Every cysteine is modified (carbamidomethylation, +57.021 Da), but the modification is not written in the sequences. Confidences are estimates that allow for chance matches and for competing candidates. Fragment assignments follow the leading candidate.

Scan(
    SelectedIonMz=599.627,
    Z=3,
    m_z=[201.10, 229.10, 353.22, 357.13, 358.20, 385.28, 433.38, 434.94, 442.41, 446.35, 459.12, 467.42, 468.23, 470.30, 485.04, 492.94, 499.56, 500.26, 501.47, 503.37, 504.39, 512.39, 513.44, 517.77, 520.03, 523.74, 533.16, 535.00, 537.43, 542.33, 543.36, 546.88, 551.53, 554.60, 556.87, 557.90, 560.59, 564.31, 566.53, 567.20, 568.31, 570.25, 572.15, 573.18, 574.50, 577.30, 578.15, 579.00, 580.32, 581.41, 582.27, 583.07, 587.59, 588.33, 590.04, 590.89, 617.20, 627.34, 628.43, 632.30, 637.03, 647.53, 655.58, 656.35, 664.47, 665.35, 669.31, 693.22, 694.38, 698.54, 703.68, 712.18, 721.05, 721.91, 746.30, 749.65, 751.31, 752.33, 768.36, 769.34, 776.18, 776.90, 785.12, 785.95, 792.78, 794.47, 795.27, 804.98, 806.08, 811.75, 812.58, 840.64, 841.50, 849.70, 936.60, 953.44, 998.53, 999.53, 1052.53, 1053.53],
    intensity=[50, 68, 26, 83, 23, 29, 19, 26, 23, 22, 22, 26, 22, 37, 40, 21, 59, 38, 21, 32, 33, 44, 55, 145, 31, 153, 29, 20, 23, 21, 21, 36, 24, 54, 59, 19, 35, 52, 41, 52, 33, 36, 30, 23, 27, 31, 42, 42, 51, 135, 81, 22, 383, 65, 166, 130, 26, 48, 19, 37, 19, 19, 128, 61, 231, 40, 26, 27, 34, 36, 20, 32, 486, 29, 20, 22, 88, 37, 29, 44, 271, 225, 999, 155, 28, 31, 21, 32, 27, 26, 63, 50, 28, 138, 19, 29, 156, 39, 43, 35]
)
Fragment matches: 503.37 (y5); 632.30 (y6); 769.34 (y7); 664.47 (y12 2+); 721.05 (y13 2+); 785.12 (y14 2+); 523.74 (y14 3+); 849.70 (y15 2+); 229.10 (b2); 357.13 (b3); 470.30 (b4); 751.31 (y7-H2O); 655.58 (y12-H2O 2+); 517.77 (y14-H2O 3+); 581.41 (b5-NH3); 776.18 (y14-H2O 2+ or y14-NH3 2+); 358.20 (b3 13C); 752.33 (y7-H2O 13C)
Peptide matches:
1) VEQLQSDEVHEVGAEK	confident
Formula: C75H121N21O30
Monoisotopic mass: 1795.8588 Da
Matched intensity: 45%
Source protein: Uncharacterized protein (KP509_13G045000, A0A8T2TD74)
Residues: 136-151
Taxon: Ceratopteris richardii
Observed mass: 1795.859 Da
Stretches of unproven order: Q5-V9, V12-K16

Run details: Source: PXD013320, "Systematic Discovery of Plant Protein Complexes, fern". The sample derives from Ceratopteris richardii. Experimental condition: run type: fraction series; material: frond extract; extract: native extract, size exclusion chromatography. Digestion: trypsin. Data were collected on Orbitrap Fusion. MS2 resolution: low (0.5 m/z tolerance).